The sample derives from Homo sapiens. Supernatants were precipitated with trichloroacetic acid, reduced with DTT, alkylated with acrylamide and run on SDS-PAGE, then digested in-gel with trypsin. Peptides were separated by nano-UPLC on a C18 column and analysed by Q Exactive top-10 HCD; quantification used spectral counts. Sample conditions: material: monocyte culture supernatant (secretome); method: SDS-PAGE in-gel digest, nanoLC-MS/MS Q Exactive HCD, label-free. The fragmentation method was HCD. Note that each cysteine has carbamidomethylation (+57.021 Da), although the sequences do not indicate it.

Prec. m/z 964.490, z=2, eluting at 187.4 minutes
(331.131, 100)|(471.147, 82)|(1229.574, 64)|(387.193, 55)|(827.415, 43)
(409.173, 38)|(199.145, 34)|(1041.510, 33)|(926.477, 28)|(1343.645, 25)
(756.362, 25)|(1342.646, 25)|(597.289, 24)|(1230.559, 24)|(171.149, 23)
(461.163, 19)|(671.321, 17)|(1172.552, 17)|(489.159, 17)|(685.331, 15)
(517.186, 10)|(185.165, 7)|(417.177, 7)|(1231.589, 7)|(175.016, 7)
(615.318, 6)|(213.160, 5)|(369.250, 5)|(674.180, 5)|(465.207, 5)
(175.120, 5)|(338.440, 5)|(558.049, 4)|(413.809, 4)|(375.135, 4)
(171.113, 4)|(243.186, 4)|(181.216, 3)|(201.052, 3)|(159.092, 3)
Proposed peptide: [Carbamyl]-TDKVVIGMDVAASEFFR
Probability: 0.85
Lower-ranked matches: none in contention
Modified residues: carbamylation on the N-terminus; Formula: C85H134N22O27S; Theoretical neutral mass: 1926.9509 Da; Bond coverage: 9 of 16; Neutral mass: 1926.965 Da; Stretches of unproven order: T1-V5, S13-F16
Labelled peaks:
m/z 175.12: y1
m/z 685.33: y5
m/z 756.36: y6
m/z 827.42: y7
m/z 926.48: y8
m/z 1041.51: y9
m/z 1172.55: y10
m/z 1229.57: y11
m/z 1342.65: y12
m/z 369.25: int VVIG
m/z 1343.65: y12+i